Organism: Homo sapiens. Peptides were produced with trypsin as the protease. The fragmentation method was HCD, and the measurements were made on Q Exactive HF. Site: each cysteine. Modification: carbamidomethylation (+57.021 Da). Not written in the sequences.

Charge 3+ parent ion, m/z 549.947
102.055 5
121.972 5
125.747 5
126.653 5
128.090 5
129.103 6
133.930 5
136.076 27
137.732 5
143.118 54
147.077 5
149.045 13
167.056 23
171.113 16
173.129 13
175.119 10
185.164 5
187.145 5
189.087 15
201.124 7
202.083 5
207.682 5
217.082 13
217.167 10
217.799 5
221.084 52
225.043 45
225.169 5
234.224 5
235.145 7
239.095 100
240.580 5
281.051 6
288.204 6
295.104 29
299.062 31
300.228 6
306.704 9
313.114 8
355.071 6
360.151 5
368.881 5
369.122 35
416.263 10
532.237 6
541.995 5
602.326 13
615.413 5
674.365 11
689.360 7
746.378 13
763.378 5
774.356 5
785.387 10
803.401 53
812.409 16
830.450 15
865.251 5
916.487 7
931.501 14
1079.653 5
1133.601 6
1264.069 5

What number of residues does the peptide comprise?
It contains 17 residues.

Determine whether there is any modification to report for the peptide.
None to report.

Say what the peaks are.
y1 (175.119), y3 (416.263), y5 (602.326), y6 (689.360), y7 (746.378), y8 (803.401), y9 (916.487), b4 (360.151), b6 (532.237), y8-H2O (785.387), a2 (147.077), Imm-E (102.055)

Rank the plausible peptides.
SSNAATISIGGSGELQR, secure, 99%

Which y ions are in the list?
y1, y3, y5, y6, y7, y8 and y9.

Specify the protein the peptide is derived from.
Tumor protein p73 (TP73, O15350), residues 563 to 579.

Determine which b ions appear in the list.
b4 and b6.